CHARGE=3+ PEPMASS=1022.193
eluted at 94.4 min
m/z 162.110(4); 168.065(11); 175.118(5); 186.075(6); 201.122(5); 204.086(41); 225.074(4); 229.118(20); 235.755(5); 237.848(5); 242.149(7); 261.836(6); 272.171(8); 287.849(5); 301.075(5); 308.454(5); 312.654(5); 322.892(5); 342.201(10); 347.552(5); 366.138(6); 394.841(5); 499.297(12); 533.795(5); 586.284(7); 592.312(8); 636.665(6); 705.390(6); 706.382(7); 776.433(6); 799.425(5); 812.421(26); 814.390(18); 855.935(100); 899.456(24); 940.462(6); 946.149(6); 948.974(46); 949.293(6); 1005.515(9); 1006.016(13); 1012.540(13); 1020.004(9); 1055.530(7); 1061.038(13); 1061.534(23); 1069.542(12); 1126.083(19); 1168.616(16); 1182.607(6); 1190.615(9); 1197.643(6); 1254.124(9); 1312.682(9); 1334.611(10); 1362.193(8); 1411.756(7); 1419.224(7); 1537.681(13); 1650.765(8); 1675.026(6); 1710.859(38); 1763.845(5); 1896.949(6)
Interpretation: VELSEQQLQLWPSDVDK(+57.02)LSPTDNLPR
Estimated confidence: 80%
Other possibilities: VELSEQQLQLWPSDVD(+57.02)KLSPTDNLPR 10%
Observed mass: 3063.557 Da
What each peak is for the first candidate:
y1	175.118
y2	272.171
y4	499.297
y7	812.421
y8	899.456
y9	1012.540
y10	1197.643
y11	1312.682
y12	1411.756
y12(2+)	706.382
y15	1710.859
y15(2+)	855.935
y16	1896.949
y16(2+)	948.974
y17(2+)	1005.515
y18(2+)	1069.542
y19(2+)	1126.083
y23(2+)	1362.193
y24(3+)	946.149
b2	229.118
b3	342.201
b7	814.390
b9	1055.530
b10	1168.616
y16-17(2+)	940.462
y18-17(2+)	1061.038
a2	201.122
int. QL	242.149
y17(2+) 13C	1006.016
y18-17(2+) 13C	1061.534

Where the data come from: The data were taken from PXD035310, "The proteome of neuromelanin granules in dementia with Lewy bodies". The origin of the sample is Homo sapiens. The enzyme used for digestion was trypsin. MS/MS on Orbitrap Fusion Lumos, fragmentation by HCD.